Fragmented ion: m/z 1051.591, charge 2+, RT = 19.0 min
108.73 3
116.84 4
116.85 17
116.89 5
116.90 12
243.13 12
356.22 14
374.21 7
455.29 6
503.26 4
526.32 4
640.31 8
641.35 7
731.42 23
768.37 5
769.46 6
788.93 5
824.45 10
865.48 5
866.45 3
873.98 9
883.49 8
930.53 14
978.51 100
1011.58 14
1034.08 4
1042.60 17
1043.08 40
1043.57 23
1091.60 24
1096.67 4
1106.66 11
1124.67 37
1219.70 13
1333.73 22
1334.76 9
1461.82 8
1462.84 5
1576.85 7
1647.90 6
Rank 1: LEIVADKNKIPLQHEAAGR
Reliability: firm
Runners-up: none
Modified residues: none
Chemical formula: C92H156N28O28
Monoisotopic mass: 2101.1644 Da
Matched intensity: 80%
Cleavages seen: 13 of 18
Protein: Peptidase M42 family protein (Amuc_0537, B2UP05)
Species: Akkermansia muciniphila
Stretches of unproven order: L1-E2, P11-L12, A16-R19
Marked peaks: 374.21 y4, 503.26 y5 +E, 640.31 y6 +H, 768.37 y7 +Q, 978.51 y9 +PL, 1091.60 y10 +I, 1219.70 y11 +K, 1333.73 y12 +N, 1461.82 y13 +K, 731.42 y13^2+, 1576.85 y14 +D, 788.93 y14^2+, 1647.90 y15 +A, 824.45 y15^2+, 873.98 y16^2+ +V, 930.53 y17^2+ +I, 243.13 b2 +LE, 356.22 b3 +I, 455.29 b4 +V, 526.32 b5 +A, 641.35 b6 +D, 883.49 b8 +KN, 1011.58 b9 +K, 1124.67 b10 +I, 865.48 b8-H2O, 866.45 b8-NH3, 1106.66 b10-H2O, 1096.67 a10, 1043.08 p-NH3^2+

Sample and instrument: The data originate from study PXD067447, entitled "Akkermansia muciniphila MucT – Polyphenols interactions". Material from Akkermansia muciniphila ATCC BAA-835 was analysed. Conditions of this sample: strain: MucT (ATCC BAA-835); material: cells; medium: basal medium; treatment: vehicle control; time: 21 h. The proteins had been digested by trypsin. Precursors were fragmented using HCD; instrument: Orbitrap Exploris 480.